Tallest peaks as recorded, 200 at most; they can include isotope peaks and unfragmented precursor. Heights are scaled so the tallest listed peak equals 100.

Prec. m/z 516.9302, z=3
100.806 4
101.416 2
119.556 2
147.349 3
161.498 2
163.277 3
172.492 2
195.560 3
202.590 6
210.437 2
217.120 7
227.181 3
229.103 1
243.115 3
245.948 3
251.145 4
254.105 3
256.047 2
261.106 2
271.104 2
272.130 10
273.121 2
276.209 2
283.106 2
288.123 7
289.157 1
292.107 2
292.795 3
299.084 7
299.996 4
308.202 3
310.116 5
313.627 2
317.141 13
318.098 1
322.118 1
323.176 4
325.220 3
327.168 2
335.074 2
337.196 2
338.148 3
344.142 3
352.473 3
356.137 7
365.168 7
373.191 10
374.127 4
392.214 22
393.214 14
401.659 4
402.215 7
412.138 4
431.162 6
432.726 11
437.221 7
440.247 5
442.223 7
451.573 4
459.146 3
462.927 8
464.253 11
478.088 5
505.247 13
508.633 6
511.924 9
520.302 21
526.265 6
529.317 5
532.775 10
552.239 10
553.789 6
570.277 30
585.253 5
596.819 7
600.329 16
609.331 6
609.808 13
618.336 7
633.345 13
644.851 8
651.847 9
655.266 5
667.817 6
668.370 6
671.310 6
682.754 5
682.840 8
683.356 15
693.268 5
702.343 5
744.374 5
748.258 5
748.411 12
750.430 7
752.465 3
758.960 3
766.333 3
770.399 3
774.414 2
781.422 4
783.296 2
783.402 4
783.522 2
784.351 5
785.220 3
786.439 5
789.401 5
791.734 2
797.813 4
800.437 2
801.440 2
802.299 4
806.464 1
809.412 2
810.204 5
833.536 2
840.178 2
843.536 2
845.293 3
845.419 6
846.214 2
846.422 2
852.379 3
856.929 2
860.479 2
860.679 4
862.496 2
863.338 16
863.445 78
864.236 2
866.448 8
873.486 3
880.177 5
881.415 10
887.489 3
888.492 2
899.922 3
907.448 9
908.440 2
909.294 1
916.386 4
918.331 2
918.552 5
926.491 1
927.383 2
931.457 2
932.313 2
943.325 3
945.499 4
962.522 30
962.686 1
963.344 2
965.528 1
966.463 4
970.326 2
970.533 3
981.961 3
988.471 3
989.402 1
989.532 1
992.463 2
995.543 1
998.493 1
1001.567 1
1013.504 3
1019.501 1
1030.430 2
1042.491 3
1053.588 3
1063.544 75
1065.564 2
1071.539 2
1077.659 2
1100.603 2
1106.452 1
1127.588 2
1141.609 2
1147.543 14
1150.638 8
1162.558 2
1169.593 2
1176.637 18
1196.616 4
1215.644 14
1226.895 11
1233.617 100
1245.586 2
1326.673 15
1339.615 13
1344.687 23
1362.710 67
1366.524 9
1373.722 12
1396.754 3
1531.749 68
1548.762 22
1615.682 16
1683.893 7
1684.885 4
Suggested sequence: WEGLTVDDIKKSTG
Est. probability: 0.99
Monoisotopic mass: 1547.7831 Da
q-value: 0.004
From protein: Succinyl-CoA:3-ketoacid coenzyme A transferase 1, mitochondrial (Oxct1, Q9D0K2)
Protein positions: 490-503
Order taken from the database: E2-G3, K11-G14
Ions assigned: 863.45 -> y8, 1063.54 -> y10, 1362.71 -> y13, 962.52 -> y9, 570.28 -> b10-H2O^2, 1344.69 -> y13-H2O, 392.21 -> y4, 520.30 -> y5, 1176.64 -> y11, 1215.64 -> y12-H2O, 748.41 -> y7, 845.42 -> y8-H2O, 945.50 -> y9-NH3, 916.39 -> b8, 344.14 -> DDI internal, 846.42 -> y8-H2O+i

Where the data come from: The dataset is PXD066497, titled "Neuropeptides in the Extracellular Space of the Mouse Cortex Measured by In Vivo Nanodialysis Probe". Species: Mus musculus. Sample preparation did not include digestion with a protease. Data were collected on timsTOF Pro.